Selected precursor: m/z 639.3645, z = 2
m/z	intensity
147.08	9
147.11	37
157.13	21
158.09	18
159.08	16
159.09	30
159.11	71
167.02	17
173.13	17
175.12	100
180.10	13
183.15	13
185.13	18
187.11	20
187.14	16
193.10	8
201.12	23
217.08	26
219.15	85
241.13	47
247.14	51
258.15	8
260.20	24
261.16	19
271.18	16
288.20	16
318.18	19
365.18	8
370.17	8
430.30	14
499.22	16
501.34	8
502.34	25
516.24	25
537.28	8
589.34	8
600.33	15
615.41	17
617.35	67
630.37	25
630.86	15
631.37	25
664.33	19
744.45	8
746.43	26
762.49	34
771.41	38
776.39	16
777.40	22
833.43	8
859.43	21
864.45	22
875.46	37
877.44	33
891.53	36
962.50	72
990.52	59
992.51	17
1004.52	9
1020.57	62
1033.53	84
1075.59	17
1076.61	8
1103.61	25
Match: TREEFLTLIR
Confidence: 99%
Next best: none found
Chemical formula: C57H96N16O17 | Calculated mass: 1276.7139 Da | Precursor mass error: +0.4 ppm | Protein match: GTP cyclohydrolase 1 (Gch1, P22288) | Position in protein: 231-240 | Taxon: Rattus norvegicus | Precursor neutral mass: 1276.714 Da | Order not fixed by the main ion series: T1-R2, F5-L6
Peak assignments: 158.09 [y1-NH3], 175.12 [y1], 241.13 [b2-NH3], 258.15 [b2], 271.18 [y2-NH3], 288.20 [y2], 370.17 [b3-NH3], 499.22 [b4-NH3], 502.34 [y4], 516.24 [b4], 630.86 [prec-NH3^2], 762.49 [y6], 776.39 [b6], 859.43 [b7-H2O], 877.44 [b7], 891.53 [y7], 990.52 [b8], 1020.57 [y8], 1103.61 [b9]

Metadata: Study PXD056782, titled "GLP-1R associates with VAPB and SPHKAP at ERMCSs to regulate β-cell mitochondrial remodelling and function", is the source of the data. The sample analysed here came from Rattus norvegicus. Conditions of this sample: material: beta cell line (insulinoma cells); extract: anti-FLAG co-immunoprecipitate, on-bead tryptic digest. Protease: trypsin. Fragmentation by HCD; spectra measured on Q Exactive.